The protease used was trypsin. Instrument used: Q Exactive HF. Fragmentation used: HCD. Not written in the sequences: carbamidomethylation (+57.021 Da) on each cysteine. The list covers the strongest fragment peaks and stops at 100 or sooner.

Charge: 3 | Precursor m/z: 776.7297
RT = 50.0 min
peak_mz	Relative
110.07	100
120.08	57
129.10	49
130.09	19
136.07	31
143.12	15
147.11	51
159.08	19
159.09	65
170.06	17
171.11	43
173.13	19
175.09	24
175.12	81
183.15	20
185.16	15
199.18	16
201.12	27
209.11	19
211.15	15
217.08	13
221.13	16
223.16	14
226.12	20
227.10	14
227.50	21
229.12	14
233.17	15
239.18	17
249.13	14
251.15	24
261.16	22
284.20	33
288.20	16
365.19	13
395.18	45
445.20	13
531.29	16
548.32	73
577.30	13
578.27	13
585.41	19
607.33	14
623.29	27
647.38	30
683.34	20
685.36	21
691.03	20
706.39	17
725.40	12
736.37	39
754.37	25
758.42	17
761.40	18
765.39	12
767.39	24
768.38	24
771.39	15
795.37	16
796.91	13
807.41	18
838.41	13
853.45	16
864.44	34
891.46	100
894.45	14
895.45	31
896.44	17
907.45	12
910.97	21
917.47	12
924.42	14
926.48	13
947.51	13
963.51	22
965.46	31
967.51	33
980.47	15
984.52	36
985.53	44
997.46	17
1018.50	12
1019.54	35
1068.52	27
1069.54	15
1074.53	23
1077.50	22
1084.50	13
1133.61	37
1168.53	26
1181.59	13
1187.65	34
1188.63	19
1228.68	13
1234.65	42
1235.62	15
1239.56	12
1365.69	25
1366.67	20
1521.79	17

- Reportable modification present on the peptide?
  No, there is none to report.

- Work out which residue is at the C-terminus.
  Arginine, written R.

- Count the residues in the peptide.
  The peptide has 20 residues.

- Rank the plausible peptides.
  WAHLDIAGVMTNKDEVPYLR (confidence 0.99)

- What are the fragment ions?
  110.07 -> imm(H), 891.46 -> y7, 175.12 -> y1, 548.32 -> y4, 159.09 -> imm(W), 395.18 -> b3, 1234.65 -> y10, 736.37 -> b6, 1133.61 -> y9, 1019.54 -> y8, 864.44 -> b8, 967.51 -> y17++, 136.07 -> imm(Y), 647.38 -> y5, 623.29 -> b5, 1068.52 -> b19-H2O++, 1365.69 -> y11, 251.15 -> internal HL, 768.38 -> b14-NH3++, 963.51 -> b9, 910.97 -> y16++, 691.03 -> y18+++, 683.34 -> y11++, 209.11 -> internal AH, 807.41 -> b7, 761.40 -> y13++, 758.42 -> y6-H2O, 1521.79 -> y13, 531.29 -> y4-NH3, 853.45 -> y15++, 288.20 -> y2, 223.16 -> internal HL-CO, 796.91 -> y14++